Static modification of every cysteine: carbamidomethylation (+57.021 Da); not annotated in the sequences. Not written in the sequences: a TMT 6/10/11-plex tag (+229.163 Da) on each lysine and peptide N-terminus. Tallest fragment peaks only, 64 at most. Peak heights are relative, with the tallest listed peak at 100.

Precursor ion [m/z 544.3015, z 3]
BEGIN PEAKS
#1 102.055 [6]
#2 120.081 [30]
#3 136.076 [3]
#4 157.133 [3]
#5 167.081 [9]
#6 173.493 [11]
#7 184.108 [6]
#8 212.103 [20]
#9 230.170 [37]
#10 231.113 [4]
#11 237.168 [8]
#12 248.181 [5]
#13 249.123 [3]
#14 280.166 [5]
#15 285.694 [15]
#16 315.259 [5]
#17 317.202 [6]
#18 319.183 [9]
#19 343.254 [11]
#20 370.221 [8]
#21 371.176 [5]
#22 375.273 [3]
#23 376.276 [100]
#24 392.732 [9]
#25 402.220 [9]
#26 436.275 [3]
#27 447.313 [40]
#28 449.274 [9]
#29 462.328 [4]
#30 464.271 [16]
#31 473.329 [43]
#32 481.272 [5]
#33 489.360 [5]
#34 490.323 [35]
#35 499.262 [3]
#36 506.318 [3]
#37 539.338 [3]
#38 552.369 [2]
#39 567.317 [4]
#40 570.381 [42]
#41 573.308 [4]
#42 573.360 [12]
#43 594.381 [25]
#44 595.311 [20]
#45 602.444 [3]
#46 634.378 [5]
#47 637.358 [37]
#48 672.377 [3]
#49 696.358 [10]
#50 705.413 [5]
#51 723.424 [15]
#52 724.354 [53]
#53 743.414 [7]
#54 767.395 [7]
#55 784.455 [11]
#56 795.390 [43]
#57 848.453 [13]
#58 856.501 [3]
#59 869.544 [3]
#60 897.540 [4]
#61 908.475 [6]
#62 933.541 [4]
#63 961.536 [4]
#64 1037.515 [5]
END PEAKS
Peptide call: SFMEAIEFAK
Chance of being right: 99%
Modifications: only the fixed ones | Calculated monoisotopic mass: 1629.8842 Da | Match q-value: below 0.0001
Interpreted peaks: 102.055 = imm E, 120.081 = imm F, 230.170 = tag ion, 317.202 = b1, 376.276 = y1, 436.275 = a2, 447.313 = y2, 464.271 = b2, 567.317 = a3, 594.381 = y3, 595.311 = b3, 696.358 = a4, 705.413 = y4-H2O, 723.424 = y4, 724.354 = b4, 767.395 = a5, 795.390 = b5, 908.475 = b6, 1037.515 = b7

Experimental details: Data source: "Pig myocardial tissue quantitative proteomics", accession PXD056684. Organism(s): Sus scrofa domesticus. The sample: strain: Large White; material: myocardial tissue. The proteins had been digested by trypsin. Fragmentation: HCD; instrument: Orbitrap Fusion.